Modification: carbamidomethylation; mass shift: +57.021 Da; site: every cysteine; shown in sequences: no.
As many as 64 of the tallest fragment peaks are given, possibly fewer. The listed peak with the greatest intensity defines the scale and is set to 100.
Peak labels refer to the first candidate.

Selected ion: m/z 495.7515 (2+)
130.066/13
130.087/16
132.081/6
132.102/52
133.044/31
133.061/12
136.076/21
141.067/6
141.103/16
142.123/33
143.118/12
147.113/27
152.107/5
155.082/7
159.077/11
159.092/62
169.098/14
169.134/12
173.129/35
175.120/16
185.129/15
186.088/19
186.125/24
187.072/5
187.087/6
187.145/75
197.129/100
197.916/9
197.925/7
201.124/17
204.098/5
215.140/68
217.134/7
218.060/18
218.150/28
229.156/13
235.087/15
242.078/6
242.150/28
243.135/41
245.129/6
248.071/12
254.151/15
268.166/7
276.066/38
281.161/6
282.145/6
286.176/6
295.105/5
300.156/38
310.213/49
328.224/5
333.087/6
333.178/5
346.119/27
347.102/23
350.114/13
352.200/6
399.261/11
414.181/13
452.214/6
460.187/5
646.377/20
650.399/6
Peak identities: y1+ (132.102); imm C(cam) (133.044); a2+ (187.145); b2-H2O+ (197.129); b2+ (215.140); y2-H2O+ (242.150); y2-NH3+ (243.135); internal TIA-H2O (268.166); internal TIA (286.176); y3-NH3+ (300.156); b3-H2O+ (310.213); b3+ (328.224); internal DCG (333.087); internal CGQ (346.119); internal ADC (347.102); b4+ (399.261); y4-NH3+ (460.187)
Candidate: ITIADCGQI - very likely
Modifications: only the fixed ones
Share of listed intensity explained: 46%
Backbone bonds with an ion: 4 of 8
Protein: Peptidyl-prolyl cis-trans isomerase (PPIA, F6X6A6)
Location: 156-164
Species: Equus caballus
Neutral mass: 989.488 Da
Order not shown by the fragments: I1-T2, D5-Q8

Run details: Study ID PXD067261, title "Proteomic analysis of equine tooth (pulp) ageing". The sample was sourced from Equus caballus. The sample: material: dental pulp of cheek tooth; extract: guanidine hydrochloride extract. Proteins were subjected to digestion with trypsin. Data acquired on Q Exactive HF.